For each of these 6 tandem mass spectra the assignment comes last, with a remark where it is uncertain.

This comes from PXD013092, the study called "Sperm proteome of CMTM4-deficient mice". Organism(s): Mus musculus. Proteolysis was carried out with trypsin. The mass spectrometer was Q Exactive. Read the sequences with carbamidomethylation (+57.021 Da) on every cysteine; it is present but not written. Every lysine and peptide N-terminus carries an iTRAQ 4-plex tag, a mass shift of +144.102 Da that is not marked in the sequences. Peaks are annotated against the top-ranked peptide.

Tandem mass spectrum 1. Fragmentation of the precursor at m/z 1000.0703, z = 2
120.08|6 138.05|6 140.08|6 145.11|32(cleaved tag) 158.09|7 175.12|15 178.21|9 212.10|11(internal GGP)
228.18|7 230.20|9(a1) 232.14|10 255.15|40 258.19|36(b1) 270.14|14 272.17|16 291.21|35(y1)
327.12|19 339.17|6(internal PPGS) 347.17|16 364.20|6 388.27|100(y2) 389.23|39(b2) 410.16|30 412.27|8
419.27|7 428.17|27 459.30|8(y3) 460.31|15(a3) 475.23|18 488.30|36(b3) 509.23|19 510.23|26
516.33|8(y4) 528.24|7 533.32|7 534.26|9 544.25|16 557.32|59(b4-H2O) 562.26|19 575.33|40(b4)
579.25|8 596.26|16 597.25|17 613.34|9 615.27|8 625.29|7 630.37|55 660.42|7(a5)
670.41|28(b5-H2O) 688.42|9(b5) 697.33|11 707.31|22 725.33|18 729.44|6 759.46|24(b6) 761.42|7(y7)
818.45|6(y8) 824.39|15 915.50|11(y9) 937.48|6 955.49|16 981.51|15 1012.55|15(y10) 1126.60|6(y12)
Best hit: LMVSIALGGPPGSGTGAPK via the M+1 peak [almost certain]
Explained intensity: 48%
Protein's organism: Mus musculus

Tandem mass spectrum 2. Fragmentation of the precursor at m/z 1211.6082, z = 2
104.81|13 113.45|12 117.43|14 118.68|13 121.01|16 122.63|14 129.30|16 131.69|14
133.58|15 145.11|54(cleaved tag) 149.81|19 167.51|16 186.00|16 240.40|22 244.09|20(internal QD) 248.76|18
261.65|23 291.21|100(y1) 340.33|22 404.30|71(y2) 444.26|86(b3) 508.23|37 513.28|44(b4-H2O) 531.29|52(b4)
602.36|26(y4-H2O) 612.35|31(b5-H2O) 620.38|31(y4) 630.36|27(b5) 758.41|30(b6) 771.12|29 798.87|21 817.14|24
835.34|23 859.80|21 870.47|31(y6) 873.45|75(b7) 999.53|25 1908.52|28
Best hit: LGESVQDLSSFDEYSSELK via the M+1 peak [highly likely]
Explained intensity: 59%
Protein's organism: Mus musculus

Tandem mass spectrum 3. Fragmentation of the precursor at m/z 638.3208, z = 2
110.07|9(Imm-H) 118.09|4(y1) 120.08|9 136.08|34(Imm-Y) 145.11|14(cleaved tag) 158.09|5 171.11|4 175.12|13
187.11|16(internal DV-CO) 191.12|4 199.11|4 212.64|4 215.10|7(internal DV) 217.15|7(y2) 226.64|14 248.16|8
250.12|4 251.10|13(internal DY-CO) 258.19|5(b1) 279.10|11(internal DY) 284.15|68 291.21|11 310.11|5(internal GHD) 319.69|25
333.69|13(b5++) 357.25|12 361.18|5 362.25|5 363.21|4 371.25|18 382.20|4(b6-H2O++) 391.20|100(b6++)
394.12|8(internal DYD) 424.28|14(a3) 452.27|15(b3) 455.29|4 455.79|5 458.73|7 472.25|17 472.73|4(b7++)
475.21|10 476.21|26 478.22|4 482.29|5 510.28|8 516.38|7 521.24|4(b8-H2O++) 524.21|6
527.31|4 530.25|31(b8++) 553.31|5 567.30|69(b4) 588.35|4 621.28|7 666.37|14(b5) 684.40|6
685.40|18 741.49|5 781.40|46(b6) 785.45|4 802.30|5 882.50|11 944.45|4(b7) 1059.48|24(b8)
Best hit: IGHDVDYDVV [almost certain]
Explained intensity: 55%
Protein's organism: Mus musculus
Termini: one end was not made by the enzyme

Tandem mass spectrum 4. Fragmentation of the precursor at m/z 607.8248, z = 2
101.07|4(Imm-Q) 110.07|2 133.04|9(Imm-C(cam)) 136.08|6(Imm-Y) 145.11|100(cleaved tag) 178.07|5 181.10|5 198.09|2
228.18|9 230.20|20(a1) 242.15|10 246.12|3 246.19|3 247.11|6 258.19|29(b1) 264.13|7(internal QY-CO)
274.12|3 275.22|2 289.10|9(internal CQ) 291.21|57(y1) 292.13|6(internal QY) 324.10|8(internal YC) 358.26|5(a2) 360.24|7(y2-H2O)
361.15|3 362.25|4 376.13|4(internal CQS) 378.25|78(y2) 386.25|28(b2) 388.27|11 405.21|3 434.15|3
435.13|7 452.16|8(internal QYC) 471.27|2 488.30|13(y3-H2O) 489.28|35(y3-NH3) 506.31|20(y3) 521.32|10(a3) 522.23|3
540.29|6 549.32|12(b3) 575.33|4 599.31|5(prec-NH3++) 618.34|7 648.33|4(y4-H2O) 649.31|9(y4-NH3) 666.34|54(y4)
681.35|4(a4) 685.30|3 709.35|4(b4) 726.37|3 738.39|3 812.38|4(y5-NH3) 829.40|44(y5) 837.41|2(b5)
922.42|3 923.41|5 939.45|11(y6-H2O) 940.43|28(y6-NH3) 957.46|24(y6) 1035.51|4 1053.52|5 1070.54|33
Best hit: IQYCQSK [almost certain]
Explained intensity: 80%
Protein's organism: Mus musculus
Termini: one end was not made by the enzyme

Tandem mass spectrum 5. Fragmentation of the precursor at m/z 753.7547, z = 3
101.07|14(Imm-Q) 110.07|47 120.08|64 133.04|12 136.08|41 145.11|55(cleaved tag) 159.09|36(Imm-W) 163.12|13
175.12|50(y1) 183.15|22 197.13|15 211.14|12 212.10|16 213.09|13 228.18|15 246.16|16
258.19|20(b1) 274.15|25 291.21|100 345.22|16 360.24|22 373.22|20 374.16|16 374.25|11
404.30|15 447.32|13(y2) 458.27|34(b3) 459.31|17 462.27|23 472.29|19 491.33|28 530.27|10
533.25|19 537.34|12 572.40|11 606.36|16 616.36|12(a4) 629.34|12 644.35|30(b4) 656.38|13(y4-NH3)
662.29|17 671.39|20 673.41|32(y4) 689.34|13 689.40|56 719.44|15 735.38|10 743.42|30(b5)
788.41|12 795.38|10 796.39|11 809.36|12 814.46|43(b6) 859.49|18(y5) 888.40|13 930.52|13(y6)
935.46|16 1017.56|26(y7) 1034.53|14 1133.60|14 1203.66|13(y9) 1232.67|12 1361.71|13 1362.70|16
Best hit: LAEWVAIQSVSAWPEKR via the M+1 peak [almost certain]
Explained intensity: 32%
Protein's organism: Mus musculus

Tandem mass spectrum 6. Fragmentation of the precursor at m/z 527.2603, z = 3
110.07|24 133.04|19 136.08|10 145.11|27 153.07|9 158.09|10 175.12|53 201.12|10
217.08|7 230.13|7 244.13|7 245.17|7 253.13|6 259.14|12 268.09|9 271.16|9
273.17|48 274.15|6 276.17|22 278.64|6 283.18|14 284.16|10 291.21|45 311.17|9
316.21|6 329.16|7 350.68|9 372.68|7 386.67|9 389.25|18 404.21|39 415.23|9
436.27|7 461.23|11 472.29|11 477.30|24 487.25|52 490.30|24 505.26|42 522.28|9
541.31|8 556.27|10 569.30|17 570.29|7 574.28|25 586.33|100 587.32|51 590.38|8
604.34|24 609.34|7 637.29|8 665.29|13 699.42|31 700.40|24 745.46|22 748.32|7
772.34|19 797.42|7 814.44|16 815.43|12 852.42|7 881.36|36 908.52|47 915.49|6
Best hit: none found